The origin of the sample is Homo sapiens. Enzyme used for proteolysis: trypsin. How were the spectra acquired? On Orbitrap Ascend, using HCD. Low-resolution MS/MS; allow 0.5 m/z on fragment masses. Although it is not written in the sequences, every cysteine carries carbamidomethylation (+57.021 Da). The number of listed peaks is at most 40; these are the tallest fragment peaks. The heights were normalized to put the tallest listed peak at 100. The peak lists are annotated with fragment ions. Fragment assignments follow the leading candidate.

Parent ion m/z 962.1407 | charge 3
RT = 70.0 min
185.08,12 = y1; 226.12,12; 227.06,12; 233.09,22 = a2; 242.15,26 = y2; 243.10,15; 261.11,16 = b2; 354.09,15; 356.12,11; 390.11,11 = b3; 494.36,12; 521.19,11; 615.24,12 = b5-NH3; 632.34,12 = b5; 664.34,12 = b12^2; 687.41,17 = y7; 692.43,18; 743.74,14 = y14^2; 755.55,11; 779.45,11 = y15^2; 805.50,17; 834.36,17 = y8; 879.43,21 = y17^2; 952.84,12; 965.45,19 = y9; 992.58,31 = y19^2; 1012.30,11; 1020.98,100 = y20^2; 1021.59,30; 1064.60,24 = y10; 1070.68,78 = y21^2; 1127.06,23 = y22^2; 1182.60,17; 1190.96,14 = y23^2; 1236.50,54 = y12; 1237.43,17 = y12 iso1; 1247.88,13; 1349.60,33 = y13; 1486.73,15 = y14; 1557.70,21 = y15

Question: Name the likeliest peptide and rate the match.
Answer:
1. LFENQLVGPESIAHIGDVMFTGTADGR(+10) [99%]